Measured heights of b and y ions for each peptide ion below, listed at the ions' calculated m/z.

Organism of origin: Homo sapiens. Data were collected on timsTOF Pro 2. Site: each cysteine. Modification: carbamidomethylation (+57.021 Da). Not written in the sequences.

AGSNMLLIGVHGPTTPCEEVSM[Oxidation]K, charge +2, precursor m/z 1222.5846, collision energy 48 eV
480.2487	57	y4
574.2654	100	b6
956.5234	66	b10
1093.5823	76	b11
1449.7518	11	b15
1644.7356	44	y15

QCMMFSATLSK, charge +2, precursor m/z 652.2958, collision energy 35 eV
234.1448	31	y2
289.0965	48	b2
347.2289	7	y3
420.1370	50	b3
448.2766	18	y4
519.3137	31	y5
551.1775	40	b4
606.3457	100	y6
753.4141	31	y7
785.2779	7	b6
884.4546	70	y8
1015.4951	32	y9
1175.5258	35	y10

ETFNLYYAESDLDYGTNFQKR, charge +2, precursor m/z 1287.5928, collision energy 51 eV
492.2089	100	b4
1013.5163	20	y8
1241.6273	100	y10
1333.5583	41	b11
1356.6543	57	y11
1443.6863	24	y12
1561.6693	20	b13

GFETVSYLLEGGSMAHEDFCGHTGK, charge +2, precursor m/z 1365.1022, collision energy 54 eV
784.3512	63	b7
806.3614	100	y7
1253.6049	31	b12
1533.6210	71	y14
1590.6423	29	y15

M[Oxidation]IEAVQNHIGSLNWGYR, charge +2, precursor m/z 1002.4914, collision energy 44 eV
390.1693	49	b3
395.2037	14	y3
461.2065	43	b4
560.2748	37	b5
581.2831	16	y4
688.3334	12	b6
695.3260	100	y5
802.3763	13	b7
808.4100	22	y6
895.4421	11	y7
939.4353	32	b8
952.4636	57	y8
1052.5193	33	b9
1065.5476	12	y9
1109.5408	47	b10
1202.6066	86	y10
1316.6494	11	y11
1444.7080	67	y12
1543.7765	11	y13
1614.8136	38	y14

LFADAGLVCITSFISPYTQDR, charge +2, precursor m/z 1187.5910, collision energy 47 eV
418.2045	21	y3
447.2238	32	b4
518.2609	51	b5
519.2521	41	y4
575.2824	19	b6
682.3155	25	y5
688.3665	38	b7
779.3682	39	y6
787.4349	100	b8
866.4003	61	y7
947.4655	29	b9
979.4843	9	y8
1060.5496	43	b10
1126.5527	69	y9
1161.5973	43	b11
1213.5848	32	y10
1314.6324	38	y11
1395.6978	43	b13
1427.7166	12	y12
1508.7817	9	b14
1587.7472	9	y13
1595.8138	42	b15
1686.8156	18	y14

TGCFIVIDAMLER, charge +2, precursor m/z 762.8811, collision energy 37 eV
304.1616	45	y2
319.1071	38	b3
417.2456	69	y3
466.1755	9	b4
548.2861	21	y4
579.2595	56	b5
619.3232	100	y5
678.3279	30	b6
734.3502	54	y6
847.4342	60	y7
946.5026	42	y8
1059.5867	21	y9
1206.6552	21	y10

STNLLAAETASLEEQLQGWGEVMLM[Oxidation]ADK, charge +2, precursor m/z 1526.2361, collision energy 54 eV
333.1768	96	y3
480.2122	100	y4
593.2963	57	y5
724.3368	84	y6
823.4052	55	y7
952.4478	45	y8
1009.4693	29	y9
1172.6157	41	b12
1195.5486	51	y10
1252.5701	22	y11
1380.6287	43	y12
1493.7126	25	y13
1558.7595	100	b15

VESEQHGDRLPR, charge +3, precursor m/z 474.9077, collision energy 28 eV
271.1821	20	y4^2
272.1717	27	y2
357.2063	35	y6^2
425.7357	95	y7^2
489.7650	61	y8^2
541.3569	27	y4
597.8024	46	y10^2
662.3237	100	y11^2